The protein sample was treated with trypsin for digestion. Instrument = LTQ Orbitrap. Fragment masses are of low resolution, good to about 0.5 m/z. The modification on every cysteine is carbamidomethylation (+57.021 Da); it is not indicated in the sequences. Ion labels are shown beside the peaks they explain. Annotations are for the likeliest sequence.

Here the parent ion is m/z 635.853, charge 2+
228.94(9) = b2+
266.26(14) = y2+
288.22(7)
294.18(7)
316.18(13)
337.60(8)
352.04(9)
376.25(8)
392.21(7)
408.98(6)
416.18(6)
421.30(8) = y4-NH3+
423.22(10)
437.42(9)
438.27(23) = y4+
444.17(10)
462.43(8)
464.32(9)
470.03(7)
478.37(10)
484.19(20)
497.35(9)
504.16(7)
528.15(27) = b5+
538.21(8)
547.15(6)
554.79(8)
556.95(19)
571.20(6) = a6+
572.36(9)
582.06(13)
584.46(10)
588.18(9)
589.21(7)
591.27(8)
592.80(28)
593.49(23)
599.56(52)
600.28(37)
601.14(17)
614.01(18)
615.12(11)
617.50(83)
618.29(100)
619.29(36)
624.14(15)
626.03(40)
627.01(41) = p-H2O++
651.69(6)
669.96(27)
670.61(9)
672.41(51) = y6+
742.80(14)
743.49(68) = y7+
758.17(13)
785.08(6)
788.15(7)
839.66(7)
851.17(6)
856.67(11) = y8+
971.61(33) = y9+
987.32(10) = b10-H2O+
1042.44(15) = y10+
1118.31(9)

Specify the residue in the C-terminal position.
Lysine, symbol K.

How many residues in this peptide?
Length: 12 residues.

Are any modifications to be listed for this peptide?
Yes, report a heavy SILAC label on K12.

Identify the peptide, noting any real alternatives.
DLADLAAYTALK[+6.0201]
Est. probability: 99%

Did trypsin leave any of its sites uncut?
No, none.

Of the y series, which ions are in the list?
y2, y4, y6, y7, y8, y9 and y10.